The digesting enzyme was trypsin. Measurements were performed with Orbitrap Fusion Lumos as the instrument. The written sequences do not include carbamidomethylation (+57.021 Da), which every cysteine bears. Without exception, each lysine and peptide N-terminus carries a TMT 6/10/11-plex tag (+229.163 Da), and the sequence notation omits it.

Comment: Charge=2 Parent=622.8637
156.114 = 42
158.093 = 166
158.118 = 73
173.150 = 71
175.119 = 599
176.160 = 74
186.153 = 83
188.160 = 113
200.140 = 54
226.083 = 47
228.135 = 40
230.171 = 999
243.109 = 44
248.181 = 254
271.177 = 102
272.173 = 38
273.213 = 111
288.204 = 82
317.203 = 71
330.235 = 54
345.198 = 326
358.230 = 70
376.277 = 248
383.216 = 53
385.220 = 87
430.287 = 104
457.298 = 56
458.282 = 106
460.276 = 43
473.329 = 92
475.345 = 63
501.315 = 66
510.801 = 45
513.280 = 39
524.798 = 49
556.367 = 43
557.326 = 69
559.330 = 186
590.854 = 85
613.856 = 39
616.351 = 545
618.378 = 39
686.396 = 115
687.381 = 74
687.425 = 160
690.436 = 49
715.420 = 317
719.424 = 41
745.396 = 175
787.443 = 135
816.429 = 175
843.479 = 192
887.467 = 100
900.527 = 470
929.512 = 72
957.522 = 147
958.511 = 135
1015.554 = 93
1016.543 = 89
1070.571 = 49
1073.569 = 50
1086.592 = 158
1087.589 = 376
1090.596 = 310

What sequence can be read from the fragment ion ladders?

The precursor sits at m/z 622.8637 with charge 2+, so the neutral mass is 1243.713 Da.

y ladder, starting at 19.018 for water plus a proton, read from the C-terminus:
y1 175.119: +156.101 = R
y2 288.204: +113.085 = L/I
y? 686.396: +398.192 = an unread stretch
y? 787.443: +101.047 = T
y? 900.527: +113.084 = L/I
Last y ion to MH+: 344.19 = D with the terminal +229.16

b-ion ladder, read starting at the N-terminus, from a single proton (1.007):
b1 345.198: +344.191 = D with the terminal +229.16
b2 458.282: +113.084 = L/I
b3 559.330: +101.048 = T
b4 616.351: +57.021 = G
b5 715.420: +99.069 = V
b6 843.479: +128.059 = Q
b7 957.522: +114.043 = N
Delta (MH+ - H2O - last b): 269.19 = possibly L/I + R

Peptide matched to the spectrum: DLTGVQNLR, computed mass 1243.709 Da. Caveat: nothing in these steps tells L from I.

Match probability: 0.99
Fragment ions: 158.09: y(1)-NH3, 175.12: y(1), 200.14: internal VQ-CO, 228.14: internal VQ, 230.17: cleaved tag, 243.11: internal QN, 271.18: y(2)-NH3, 288.20: y(2), 317.20: a(1), 345.20: b(1), 385.22: y(3)-NH3, 430.29: a(2), 458.28: b(2), 513.28: y(4)-NH3, 559.33: b(3), 613.86: parent-H2O++, 616.35: b(4), 686.40: y(6), 687.43: a(5), 715.42: b(5), 787.44: y(7), 843.48: b(6), 900.53: y(8), 957.52: b(7)
Probable second peptide in the scan: SLEGEAAALR (2+), giving 501.32: y(5), 687.38: y(7), 745.40: b(5), 816.43: b(6), 887.47: b(7), 929.51: y(9), 958.51: b(8)